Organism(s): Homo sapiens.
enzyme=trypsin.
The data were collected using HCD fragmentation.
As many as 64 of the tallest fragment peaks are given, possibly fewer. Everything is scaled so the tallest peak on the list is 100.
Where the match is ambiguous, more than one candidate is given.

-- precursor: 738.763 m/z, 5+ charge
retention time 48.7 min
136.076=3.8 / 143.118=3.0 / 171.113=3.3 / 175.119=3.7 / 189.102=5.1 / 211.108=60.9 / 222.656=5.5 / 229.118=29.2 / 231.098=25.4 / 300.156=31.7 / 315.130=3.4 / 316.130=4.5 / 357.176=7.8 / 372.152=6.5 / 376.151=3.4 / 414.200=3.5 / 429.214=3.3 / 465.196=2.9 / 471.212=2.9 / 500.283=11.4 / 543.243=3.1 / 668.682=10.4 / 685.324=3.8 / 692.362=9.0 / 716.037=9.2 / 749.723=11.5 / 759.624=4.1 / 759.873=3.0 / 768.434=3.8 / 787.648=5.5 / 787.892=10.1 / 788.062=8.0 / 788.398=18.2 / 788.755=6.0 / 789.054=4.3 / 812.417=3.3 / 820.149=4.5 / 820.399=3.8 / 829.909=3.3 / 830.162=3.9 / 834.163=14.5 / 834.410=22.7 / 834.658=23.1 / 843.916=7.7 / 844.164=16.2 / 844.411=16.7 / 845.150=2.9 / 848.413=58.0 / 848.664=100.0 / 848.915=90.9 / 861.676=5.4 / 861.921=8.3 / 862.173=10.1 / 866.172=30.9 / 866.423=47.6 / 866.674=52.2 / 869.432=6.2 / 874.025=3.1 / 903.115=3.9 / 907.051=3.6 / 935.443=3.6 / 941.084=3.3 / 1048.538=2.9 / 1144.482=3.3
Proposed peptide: [Acetyl]-SVAGGEIRGDTGGEDTAAPGRFSFSPEPTLEDIRR
Chance of being right: 90%
Elemental formula: C156H245N47O57
Theoretical neutral mass: 3688.7717 Da
Species: Homo sapiens
Neutral mass: 3688.779 Da
Residues the ladder does not order: S1-V2, I7-R8, G9-E14, P19-E27, P28-D32, I33-R34
Peak annotations: 175.119 y1, 211.108 b2-H2O, 222.656 y3++, 229.118 b2, 300.156 b3, 315.130 int AGGE, 357.176 b4, 414.200 b5, 500.283 y8++, 543.243 b6, 668.682 y17+++, 692.362 y18+++, 716.037 y19+++, 749.723 y20+++, 788.062 y21+++, 788.398 y21+++ iso1, 812.417 b8